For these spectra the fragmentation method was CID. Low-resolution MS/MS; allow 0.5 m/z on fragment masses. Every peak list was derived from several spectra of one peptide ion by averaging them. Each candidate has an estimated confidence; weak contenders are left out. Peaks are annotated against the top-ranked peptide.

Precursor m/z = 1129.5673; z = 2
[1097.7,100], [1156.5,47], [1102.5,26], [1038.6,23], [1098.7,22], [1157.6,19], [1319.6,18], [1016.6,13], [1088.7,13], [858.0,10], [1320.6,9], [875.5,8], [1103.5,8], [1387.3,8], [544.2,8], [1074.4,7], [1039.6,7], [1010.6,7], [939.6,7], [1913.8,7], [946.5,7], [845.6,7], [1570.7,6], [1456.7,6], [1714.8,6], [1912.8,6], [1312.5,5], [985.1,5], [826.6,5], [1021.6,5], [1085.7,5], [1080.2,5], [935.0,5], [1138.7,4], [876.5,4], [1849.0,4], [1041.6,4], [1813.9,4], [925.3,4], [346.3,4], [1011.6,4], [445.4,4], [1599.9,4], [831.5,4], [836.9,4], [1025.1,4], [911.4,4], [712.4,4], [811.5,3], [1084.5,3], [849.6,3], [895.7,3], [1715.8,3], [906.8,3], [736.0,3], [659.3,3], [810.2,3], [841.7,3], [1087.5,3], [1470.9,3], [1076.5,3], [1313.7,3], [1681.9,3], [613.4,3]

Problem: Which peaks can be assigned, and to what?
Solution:
y3 +AQK 346.3
y4 +V 445.4
y5 +V 544.2
y6 +D 659.3
y8 +GE 845.6
y9 +T 946.5
y11 +PL 1156.5
y12 +Y 1319.6
y13 +H 1456.7
y14 +N 1570.7
y17++ +WM(+15.99)Q 1016.6
b7 939.6
b8 +Y 1102.5
b10 +PL 1312.5
b13 +TGE 1599.9
b14 +D 1714.8
b14++ 858.0
b15 +V 1813.9
b16 +V 1912.8
y10-H2O 1041.6
y11-H2O 1138.7
y15-NH3 1681.9
b8-H2O 1084.5
a7 911.4
a8 1074.4
b8 iso1 1103.5
y11 iso1 1157.6
b10 iso1 1313.7
y12 iso1 1320.6
b14 iso1 1715.8
b16 iso1 1913.8

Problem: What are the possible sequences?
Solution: LLWM(+15.99)QNHYPLTGEDVVAQK
Confidence: secure, 99%
Close rivals: none

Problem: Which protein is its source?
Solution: Enterobactin synthase component F (entF, P11454), residues 624 to 642.

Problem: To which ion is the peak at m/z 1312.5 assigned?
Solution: The peak at m/z 1312.5 comes from b10, that is, the first 10 residues (LLWMQNHYPL), charge 1+.

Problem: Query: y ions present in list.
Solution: y3, y4, y5, y6, y8, y9, y11, y12, y13, y14 and y17.